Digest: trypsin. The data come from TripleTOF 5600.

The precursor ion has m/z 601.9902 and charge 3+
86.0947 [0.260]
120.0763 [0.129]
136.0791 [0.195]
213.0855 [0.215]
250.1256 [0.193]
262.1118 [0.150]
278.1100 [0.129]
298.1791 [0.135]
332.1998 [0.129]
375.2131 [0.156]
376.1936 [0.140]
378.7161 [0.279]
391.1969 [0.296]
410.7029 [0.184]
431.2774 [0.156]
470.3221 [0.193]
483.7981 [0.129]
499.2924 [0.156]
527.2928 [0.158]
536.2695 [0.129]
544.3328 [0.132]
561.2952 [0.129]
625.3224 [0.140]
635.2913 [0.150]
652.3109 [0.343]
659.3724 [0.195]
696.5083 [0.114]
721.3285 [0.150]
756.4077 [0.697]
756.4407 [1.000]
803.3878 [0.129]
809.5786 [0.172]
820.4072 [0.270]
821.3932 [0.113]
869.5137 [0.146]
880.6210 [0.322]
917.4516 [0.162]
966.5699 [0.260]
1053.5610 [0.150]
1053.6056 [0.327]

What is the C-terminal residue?
Lysine, i.e. K.

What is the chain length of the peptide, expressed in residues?
Peptide length = 16 residues.

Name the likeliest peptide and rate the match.
NYLNFVSPLPDIVGQK (confident, 99%)

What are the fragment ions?
* 652.3109 = b5
* 1053.6056 = y10
* 391.1969 = b3
* 378.7161 = y7^2+
* 820.4072 = b7-H2O
* 86.0947 = imm L/I
* 966.5699 = y9
* 659.3724 = y6
* 917.4516 = b8-H2O
* 527.2928 = y10^2+
* 635.2913 = b5-NH3
* 869.5137 = y8
* 278.1100 = b2
* 821.3932 = b7-NH3

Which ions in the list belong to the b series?
b2, b3 and b5.